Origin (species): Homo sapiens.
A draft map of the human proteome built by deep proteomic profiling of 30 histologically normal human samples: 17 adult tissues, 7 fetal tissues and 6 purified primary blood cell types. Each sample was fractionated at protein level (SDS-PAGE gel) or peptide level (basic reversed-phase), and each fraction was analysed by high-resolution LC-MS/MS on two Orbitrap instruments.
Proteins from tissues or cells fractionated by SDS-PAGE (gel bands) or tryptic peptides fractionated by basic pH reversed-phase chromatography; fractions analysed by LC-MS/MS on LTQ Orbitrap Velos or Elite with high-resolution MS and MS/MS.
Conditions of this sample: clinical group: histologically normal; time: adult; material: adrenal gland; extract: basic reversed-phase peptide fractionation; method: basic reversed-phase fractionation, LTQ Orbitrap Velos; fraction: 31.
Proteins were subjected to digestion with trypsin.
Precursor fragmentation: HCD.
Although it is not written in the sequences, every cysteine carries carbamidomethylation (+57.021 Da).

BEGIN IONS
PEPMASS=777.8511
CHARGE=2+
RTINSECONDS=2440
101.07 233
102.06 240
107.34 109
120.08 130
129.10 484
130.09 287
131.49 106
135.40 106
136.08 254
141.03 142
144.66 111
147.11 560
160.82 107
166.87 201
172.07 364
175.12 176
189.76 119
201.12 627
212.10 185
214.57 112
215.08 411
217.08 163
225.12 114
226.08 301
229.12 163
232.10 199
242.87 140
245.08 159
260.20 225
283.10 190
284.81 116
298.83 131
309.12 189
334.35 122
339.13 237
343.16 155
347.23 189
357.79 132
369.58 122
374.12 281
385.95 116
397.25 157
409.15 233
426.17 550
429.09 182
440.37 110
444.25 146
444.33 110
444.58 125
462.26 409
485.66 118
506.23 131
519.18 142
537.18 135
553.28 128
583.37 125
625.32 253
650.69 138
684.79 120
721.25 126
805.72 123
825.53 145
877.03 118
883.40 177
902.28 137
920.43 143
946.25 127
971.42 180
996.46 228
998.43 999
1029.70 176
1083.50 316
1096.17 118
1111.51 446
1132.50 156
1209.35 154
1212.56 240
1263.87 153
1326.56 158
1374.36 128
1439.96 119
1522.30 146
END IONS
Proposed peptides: {"[Carbamyl]-GNQTIDEEYDSIK": "99%"}
Modified residues: carbamylation on the N-terminus; Formula: C64H99N17O28; Monoisotopic mass: 1553.6845 Da; Mass error: +2.0 ppm; From protein: Proton myo-inositol cotransporter (SLC2A13, Q96QE2); Residues: 284-296; Precursor neutral mass: 1553.688 Da
Interpreted peaks: 998.43: y(8) | 147.11: y(1) | 426.17: b(4)-H2O | 129.10: y(1)-H2O | 1111.51: y(9) | 215.08: b(2) | 462.26: y(4) | 130.09: y(1)-NH3 | 374.12: int DEE | 136.08: immonium Y | 625.32: y(5) | 1212.56: y(10) | 102.06: immonium E | 101.07: immonium Q | 260.20: y(2) | 347.23: y(3) | 883.40: y(7) | 444.25: y(4)-H2O | 537.18: int DEEY